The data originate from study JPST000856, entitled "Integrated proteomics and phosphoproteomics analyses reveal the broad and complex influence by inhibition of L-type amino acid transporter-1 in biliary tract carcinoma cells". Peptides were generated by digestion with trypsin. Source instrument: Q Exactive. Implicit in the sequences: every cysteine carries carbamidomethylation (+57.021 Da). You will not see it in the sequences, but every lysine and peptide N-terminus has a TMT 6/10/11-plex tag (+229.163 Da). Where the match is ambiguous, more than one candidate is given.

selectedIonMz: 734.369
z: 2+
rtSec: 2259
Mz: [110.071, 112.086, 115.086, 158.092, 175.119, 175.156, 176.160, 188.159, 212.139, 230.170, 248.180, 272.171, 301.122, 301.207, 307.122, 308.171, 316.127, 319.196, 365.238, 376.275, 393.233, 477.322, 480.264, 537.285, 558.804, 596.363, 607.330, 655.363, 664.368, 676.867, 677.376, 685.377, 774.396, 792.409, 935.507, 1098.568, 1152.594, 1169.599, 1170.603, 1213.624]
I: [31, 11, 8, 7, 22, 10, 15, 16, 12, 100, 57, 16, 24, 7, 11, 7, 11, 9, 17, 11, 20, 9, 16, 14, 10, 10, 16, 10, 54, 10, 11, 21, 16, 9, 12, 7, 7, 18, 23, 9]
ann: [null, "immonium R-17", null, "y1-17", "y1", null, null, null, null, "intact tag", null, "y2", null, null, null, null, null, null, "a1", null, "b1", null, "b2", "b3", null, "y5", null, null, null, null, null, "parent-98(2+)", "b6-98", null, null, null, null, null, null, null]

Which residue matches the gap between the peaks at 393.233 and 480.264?
Gap 87.031: serine (S), residue mass 87.032.

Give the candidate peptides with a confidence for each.
* YSGPAS(ph)PARPR: very high

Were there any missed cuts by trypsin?
None present.

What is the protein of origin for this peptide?
ATPase family AAA domain-containing protein 2 (ATAD2, Q6PL18), residues 322 to 332.

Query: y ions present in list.
y1, y2 and y5.

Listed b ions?
b1, b2 and b3.